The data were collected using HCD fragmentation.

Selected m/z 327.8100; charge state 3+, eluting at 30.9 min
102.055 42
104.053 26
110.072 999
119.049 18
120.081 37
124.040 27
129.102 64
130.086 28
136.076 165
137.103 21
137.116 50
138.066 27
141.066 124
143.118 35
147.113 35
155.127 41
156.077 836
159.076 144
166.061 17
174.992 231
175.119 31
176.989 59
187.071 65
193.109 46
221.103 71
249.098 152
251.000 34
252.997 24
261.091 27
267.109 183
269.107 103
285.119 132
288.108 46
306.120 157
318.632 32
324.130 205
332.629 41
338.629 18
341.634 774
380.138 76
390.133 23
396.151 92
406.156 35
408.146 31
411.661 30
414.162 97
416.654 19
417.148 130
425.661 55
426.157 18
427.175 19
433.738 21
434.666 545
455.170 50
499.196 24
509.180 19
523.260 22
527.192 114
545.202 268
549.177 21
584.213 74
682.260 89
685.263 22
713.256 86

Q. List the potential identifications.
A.
1) IGEHMEEH | 99%

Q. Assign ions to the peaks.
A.
102.055  Imm-E
104.053  Imm-M
110.072  Imm-H
138.066  y1-H2O
143.118  a2
156.077  y1
159.076  int. GE-CO
187.071  int. GE
261.091  int. ME
267.109  y2-H2O
269.107  int. HM
285.119  y2
306.120  int. GEH-H2O
324.130  int. GEH
332.629  y5-H2O++
341.634  y5++
390.133  int. MEE
396.151  y3-H2O
406.156  y6++
414.162  y3
425.661  y7-H2O++
434.666  y7++
455.170  int. GEHM
527.192  y4-H2O
545.202  y4
682.260  y5